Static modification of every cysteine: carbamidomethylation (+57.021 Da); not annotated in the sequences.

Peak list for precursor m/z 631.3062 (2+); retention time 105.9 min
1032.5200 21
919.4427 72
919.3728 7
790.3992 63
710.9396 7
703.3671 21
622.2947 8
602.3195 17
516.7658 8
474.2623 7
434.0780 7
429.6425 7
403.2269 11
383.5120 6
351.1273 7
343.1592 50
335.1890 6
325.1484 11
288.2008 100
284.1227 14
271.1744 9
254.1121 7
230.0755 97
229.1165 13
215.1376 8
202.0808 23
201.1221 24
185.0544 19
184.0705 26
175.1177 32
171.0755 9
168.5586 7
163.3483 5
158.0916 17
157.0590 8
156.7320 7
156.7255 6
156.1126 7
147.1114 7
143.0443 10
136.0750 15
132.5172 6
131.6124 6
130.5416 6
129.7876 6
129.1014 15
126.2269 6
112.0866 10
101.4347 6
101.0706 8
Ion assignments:
imm Q 101.0706
imm R-NH3 112.0866
y1-NH3+ 158.0916
y1+ 175.1177
int. DL-CO 201.1221
a2+ 202.0808
int. DL 229.1165
b2+ 230.0755
y2-NH3+ 271.1744
y2+ 288.2008
b3-H2O+ 325.1484
b3+ 343.1592
y3+ 403.2269
y4+ 474.2623
y9++ 516.7658
y5+ 602.3195
p-H2O++ 622.2947
y6+ 703.3671
y7+ 790.3992
y8+ 919.4427
y9+ 1032.5200
Suggested sequence: NDLESTQADLR
Match probability: 0.99
Mods: none
Molecular formula: C50H84N16O22
Theoretical neutral mass: 1260.5946 Da
Share of listed intensity explained: 71%
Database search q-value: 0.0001
From protein: Major antigen (Bma-lfi-1.2, A0A4E9EQ38)
Position in protein: 1662-1672
Protein's organism: Brugia malayi
Observed mass: 1260.598 Da

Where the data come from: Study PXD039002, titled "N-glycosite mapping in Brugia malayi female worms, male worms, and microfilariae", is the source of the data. Taxonomy: Brugia malayi. Sample details: material: whole worms; time: adult male; treatment: PNGase F deglycosylation in 18O water; extract: total tryptic peptides (no enrichment). Digestion of the proteins employed trypsin. The mass spectrometer was Q Exactive.